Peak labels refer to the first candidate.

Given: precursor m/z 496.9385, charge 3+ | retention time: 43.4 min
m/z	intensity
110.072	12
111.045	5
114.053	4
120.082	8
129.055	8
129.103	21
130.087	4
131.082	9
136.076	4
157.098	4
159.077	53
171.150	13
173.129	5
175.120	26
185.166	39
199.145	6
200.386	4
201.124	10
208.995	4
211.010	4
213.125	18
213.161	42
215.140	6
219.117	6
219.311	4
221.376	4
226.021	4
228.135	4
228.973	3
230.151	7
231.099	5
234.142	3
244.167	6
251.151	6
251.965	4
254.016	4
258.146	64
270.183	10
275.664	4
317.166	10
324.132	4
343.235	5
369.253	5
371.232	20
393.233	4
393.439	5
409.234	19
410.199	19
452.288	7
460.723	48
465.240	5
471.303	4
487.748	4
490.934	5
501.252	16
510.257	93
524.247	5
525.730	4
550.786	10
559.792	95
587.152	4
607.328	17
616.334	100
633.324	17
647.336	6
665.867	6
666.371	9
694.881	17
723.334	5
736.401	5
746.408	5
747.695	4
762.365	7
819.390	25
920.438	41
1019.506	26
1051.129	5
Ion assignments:
616.334,y11^2+
559.792,y10^2+
510.257,y9^2+
258.146,b3
159.077,b2
460.723,y8^2+
213.161,internal VL
920.438,y8
185.166,internal VL-CO
175.120,y1
1019.506,y9
819.390,y7
129.103,internal GV-CO
371.232,b4
409.234,y3
410.199,y7^2+
633.324,y5
607.328,y11-H2O^2+
501.252,y9-H2O^2+
171.150,internal VV-CO
110.072,immonium H
550.786,y10-H2O^2+
270.183,internal GVL
201.124,internal VT
317.166,y5^2+
666.371,y12^2+ isotope
131.082,a2
452.288,b5-H2O
230.151,a3
762.365,y6
665.867,y12^2+
199.145,internal VV
490.934,precursor-H2O^3+
369.253,internal GVLV
343.235,a4
173.129,internal VT-CO
324.132,internal GEH
157.098,internal GV
Leading candidate: TGVLVVTGEHSPHR
Certainty: 0.99
Chemical formula: C64H105N21O20
Theoretical neutral mass: 1487.7845 Da
Precursor mass error: +6.2 ppm
Matched intensity: 82%
Bond coverage: 10 of 13
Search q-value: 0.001
Precursor neutral mass: 1487.794 Da

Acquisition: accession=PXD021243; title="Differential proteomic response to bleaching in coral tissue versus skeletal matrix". Conditions of this sample: organism: Montipora capitata; material: skeletal matrix; treatment: non-bleached. enzyme=trypsin. Instrument: Q Exactive; fragmentation: HCD.